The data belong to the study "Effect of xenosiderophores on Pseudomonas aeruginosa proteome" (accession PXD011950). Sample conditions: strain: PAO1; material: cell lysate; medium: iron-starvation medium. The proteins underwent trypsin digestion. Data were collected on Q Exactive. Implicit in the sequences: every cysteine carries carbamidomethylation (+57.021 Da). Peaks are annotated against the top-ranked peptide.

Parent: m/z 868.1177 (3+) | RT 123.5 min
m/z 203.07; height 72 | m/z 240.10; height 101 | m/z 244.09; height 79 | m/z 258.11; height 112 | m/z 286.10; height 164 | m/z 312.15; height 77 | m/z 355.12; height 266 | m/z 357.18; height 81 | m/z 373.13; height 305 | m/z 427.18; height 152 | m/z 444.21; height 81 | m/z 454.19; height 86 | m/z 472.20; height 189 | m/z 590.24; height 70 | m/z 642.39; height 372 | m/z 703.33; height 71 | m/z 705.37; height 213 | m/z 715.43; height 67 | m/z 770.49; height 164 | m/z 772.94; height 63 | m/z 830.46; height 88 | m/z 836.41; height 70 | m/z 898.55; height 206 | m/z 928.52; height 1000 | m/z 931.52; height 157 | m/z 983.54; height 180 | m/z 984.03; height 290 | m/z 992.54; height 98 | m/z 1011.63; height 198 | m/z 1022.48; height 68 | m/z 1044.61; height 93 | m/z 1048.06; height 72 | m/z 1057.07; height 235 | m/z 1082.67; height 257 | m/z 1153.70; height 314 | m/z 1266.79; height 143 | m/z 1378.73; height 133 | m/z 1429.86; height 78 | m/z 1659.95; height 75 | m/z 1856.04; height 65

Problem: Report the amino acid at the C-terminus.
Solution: Arginine, i.e. R.

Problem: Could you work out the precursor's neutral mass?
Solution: It comes to 2601.331 Da, via (m/z − 1.00728) × 3.

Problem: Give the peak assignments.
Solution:
642.39: y6
770.49: y7
898.55: y8
1011.63: y9
1082.67: y10
1153.70: y11
1266.79: y12
1429.86: y13
715.43: y13²⁺
772.94: y14²⁺
830.46: y15²⁺
1856.04: y17
928.52: y17²⁺
992.54: y18²⁺
1057.07: y19²⁺
203.07: b2
983.54: y18-H2O²⁺
984.03: y18-NH3²⁺
1048.06: y19-H2O²⁺
286.10: b3-H2O
373.13: b4-H2O
472.20: b5-H2O
240.10: int(EQ-H2O)
258.11: int(EQ)
312.15: int(PVD)
357.18: int(VEQ)
427.18: int(PVDD)
444.21: int(SVEQ)
590.24: int(PVDDY)
703.33: int(PVDDYL)

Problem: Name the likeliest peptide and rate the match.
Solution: DSTSVEQPVDDYLAALQKPLSGLR [99%]